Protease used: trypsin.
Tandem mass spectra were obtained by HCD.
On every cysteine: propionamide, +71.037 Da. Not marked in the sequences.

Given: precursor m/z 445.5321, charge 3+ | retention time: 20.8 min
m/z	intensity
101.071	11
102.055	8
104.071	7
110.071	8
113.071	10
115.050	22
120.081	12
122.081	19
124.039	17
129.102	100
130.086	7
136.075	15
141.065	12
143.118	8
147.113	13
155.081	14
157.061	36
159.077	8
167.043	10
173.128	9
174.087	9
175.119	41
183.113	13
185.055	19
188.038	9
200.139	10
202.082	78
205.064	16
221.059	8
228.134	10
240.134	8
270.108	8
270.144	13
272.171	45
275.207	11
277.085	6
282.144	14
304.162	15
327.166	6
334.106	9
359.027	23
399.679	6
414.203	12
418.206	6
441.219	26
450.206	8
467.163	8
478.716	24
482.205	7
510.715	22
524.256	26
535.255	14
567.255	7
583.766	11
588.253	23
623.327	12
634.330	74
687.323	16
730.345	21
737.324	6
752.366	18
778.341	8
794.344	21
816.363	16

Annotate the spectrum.
102.055 (imm(E)) | 110.071 (imm(H)) | 174.087 (a2) | 175.119 (y1) | 185.055 (b2-NH3) | 202.082 (b2) | 304.162 (y2) | 334.106 (int. GM[Oxidation]E) | 399.679 (y6-H2O^2) | 441.219 (y3) | 450.206 (y7-CH4SO^2) | 478.716 (y8-CH4SO^2) | 482.205 (y7^2) | 510.715 (y8^2) | 524.256 (y4-CH4SO) | 535.255 (y9-CH4SO^2) | 567.255 (y9^2) | 588.253 (y4) | 623.327 (y5-CH4SO) | 687.323 (y5) | 752.366 (y6-CH4SO) | 816.363 (y6)

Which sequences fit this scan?
SNLGM[Oxidation]EVM[Oxidation]HER (0.99)

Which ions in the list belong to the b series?
b2.

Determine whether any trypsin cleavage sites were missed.
No missed cleavages.

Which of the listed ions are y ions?
y1, y2, y3, y4, y5, y6, y7, y8 and y9.